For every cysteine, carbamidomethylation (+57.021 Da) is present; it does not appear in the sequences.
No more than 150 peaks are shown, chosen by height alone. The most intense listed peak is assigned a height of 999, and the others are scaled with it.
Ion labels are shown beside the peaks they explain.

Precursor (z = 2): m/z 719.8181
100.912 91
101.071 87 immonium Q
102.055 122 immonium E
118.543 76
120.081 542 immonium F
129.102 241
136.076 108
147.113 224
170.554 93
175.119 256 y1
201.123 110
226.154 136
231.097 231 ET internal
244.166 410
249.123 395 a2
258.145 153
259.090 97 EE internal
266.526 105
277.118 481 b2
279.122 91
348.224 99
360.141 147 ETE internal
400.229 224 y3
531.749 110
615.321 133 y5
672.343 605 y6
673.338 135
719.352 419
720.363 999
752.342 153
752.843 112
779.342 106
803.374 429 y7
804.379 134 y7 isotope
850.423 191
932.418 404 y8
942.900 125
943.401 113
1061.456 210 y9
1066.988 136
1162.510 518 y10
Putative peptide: FETEEMGTNPQR - almost certain, 99%
Formula: C59H91N17O23S | Monoisotopic mass: 1437.6194 Da | Explained intensity: 53% | Bonds covered: 8 of 11 | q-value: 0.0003 | Species: Marchantia polymorpha | Measured neutral mass: 1437.622 Da

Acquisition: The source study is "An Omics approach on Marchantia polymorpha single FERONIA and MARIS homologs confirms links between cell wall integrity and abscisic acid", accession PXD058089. Sample species: Marchantia polymorpha. The sample: run type: fraction series; material: thallus with rhizoids; pooled conditions: Tak-1, Tak-2, Mpfer-1, Mpmri-1; extract: strong cation exchange fractionation; fraction: SCX fraction 6. Cleaved with trypsin. The peptide ions were fragmented by HCD; the mass spectrometer was Q Exactive Plus.